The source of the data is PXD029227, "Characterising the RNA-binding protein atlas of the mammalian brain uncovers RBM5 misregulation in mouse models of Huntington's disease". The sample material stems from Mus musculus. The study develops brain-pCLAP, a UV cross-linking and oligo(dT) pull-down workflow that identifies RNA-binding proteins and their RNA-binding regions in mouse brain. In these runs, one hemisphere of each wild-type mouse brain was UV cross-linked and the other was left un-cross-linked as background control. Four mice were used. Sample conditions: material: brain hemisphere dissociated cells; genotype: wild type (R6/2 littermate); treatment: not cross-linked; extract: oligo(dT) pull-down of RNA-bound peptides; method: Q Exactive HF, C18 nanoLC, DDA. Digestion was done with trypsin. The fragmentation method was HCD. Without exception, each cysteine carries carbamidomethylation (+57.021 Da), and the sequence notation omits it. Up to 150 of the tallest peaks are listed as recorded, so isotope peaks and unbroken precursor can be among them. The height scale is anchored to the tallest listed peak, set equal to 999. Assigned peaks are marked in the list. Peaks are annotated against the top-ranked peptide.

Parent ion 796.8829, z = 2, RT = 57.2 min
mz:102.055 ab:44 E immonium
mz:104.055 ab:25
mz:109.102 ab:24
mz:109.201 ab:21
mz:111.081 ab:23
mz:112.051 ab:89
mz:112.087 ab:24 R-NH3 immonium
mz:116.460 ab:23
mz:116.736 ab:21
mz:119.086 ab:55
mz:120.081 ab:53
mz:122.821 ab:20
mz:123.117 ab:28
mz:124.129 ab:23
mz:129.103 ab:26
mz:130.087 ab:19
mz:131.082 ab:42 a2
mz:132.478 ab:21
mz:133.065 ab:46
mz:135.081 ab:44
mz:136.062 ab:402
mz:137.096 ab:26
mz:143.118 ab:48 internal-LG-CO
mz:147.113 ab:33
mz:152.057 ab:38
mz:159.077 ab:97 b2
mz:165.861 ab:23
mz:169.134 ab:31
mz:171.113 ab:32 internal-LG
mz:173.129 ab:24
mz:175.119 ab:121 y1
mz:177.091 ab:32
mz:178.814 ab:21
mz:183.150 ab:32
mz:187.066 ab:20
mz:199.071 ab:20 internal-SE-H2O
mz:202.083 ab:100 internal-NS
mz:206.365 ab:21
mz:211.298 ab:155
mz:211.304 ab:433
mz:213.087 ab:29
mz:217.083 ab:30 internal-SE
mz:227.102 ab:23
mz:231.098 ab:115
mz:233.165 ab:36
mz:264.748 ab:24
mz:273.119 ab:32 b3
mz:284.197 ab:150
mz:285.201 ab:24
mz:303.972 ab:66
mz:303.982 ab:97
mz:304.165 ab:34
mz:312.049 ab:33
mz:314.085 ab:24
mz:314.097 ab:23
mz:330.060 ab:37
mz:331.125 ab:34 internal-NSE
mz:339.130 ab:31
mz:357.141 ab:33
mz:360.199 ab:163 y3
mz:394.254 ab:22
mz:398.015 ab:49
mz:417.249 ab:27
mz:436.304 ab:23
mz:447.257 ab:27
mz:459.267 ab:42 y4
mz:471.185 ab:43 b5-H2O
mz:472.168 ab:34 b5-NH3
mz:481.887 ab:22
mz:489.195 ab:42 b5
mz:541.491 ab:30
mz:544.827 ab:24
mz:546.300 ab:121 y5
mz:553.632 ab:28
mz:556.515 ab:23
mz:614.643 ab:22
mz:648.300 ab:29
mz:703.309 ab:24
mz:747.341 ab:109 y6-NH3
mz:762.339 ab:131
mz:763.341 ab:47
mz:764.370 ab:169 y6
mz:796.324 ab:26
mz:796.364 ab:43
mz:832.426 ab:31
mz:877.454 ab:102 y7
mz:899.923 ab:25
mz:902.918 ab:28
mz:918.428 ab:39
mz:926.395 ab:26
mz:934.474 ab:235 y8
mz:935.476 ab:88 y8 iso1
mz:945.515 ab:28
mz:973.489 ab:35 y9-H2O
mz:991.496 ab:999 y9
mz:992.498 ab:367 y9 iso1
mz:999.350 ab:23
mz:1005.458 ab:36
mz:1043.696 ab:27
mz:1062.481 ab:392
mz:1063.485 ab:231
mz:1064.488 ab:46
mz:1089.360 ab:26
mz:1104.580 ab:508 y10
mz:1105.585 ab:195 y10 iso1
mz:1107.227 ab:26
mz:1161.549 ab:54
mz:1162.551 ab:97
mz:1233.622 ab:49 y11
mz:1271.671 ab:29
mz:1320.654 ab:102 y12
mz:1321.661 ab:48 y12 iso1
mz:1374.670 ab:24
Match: SANSELGGIW[+31.9898]SVGQR
Probability correct: 90%
Could also be: none
Molecular formula: C66H105N21O25
Mass error: -4.9 ppm
Matched intensity: 48%
Backbone bonds with an ion: 12 of 14
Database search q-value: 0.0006
Taxon: Mus musculus
Neutral mass: 1591.751 Da
Order taken from the database: S1-A2, G13-Q14